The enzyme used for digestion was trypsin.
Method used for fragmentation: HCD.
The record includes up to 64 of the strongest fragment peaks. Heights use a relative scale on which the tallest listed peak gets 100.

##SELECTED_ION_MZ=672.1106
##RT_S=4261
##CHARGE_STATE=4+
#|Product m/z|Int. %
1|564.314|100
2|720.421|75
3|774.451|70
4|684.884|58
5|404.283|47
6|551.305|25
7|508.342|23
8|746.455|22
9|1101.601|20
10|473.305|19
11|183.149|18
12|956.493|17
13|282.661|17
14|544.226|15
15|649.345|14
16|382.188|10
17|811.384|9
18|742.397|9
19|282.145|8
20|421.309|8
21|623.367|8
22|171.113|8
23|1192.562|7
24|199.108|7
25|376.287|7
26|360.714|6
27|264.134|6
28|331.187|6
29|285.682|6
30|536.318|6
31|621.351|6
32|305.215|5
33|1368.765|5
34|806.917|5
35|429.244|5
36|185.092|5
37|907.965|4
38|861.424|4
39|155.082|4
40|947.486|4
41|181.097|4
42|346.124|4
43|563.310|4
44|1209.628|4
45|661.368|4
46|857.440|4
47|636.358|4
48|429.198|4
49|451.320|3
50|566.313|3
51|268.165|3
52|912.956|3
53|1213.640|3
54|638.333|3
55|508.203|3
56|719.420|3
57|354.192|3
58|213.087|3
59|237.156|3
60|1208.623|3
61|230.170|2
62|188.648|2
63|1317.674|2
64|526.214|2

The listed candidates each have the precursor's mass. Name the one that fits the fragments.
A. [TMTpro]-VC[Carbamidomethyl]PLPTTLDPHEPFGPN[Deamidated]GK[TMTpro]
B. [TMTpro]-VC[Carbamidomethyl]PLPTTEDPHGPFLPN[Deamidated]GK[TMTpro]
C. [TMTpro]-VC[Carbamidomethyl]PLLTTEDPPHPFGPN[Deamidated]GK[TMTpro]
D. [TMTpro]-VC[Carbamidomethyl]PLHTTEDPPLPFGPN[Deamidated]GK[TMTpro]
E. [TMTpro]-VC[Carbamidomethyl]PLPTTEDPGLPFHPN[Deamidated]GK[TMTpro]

E, i.e. [TMTpro]-VC[Carbamidomethyl]PLPTTEDPGLPFHPN[Deamidated]GK[TMTpro].

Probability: 0.99
What each peak is: 155.082 is internal PG, 171.113 is internal GL, 181.097 is internal PT-H2O, 185.092 is internal DP-CO, 199.108 is internal PT, 213.087 is internal DP, 268.165 is internal PGL, 305.215 is cleaved tag, 346.124 is internal TED, 360.714 is y4²⁺, 376.287 is a1, 382.188 is internal PFH, 404.283 is b1, 429.198 is internal PTTE, 429.244 is y5²⁺, 451.320 is y1, 508.342 is y2, 536.318 is a2, 544.226 is internal PTTED, 551.305 is y7²⁺, 564.314 is b2, 623.367 is y3, 636.358 is y9²⁺, 649.345 is internal PGLPFH, 661.368 is b3, 684.884 is y10²⁺, 720.421 is y4, 742.397 is y11²⁺, 746.455 is a4, 774.451 is b4, 806.917 is y12²⁺, 857.440 is y13²⁺, 907.965 is y14²⁺, 947.486 is y15-H2O²⁺, 956.493 is y15²⁺, 1101.601 is y7, 1317.674 is b9, 1368.765 is y10